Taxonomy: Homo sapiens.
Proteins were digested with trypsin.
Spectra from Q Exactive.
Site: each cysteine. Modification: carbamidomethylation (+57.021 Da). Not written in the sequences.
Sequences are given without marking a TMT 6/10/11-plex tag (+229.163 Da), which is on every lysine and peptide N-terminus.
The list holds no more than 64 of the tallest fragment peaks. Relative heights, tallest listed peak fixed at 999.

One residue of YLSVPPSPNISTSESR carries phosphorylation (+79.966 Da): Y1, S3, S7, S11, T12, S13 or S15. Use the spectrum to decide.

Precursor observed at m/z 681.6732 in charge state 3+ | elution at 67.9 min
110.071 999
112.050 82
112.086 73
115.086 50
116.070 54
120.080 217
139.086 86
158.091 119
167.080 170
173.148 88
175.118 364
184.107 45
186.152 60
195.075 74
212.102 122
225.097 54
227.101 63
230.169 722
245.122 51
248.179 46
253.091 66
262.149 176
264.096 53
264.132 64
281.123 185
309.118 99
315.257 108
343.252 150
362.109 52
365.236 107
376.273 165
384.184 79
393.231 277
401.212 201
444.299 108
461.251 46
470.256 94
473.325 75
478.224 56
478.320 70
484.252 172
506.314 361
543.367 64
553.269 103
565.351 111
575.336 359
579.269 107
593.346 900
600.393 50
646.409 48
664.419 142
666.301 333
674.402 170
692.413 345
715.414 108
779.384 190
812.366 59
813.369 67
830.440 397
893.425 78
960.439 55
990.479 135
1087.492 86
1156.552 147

Assigned site S7: YLSVPPS(ph)PNISTSESR. Fits S7, not S3: b3 at 593.346 and b4 at 692.413. It is S7, and not S11, that fits y6 at 666.301, y7 at 779.384 and y9 at 990.479. Evidence: y6 at 666.301, y7 at 779.384 and y9 at 990.479. Fits S7. Does not fit T12.

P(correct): 0.99
Fragment ions: 112.086 (imm. R-NH3), 158.091 (y1-NH3), 175.118 (y1), 184.107 (internal-PN-CO), 212.102 (internal-PN), 230.169 (whole tag), 245.122 (y2-NH3), 262.149 (y2), 362.109 (internal-PPS(ph)), 365.236 (a1), 393.231 (b1), 478.224 (y4), 478.320 (a2), 506.314 (b2), 565.351 (a3), 575.336 (b3-H2O), 579.269 (y5), 593.346 (b3), 664.419 (a4), 666.301 (y6), 674.402 (b4-H2O), 692.413 (b4), 779.384 (y7), 893.425 (y8), 990.479 (y9), 1156.552 (y11-H3PO4)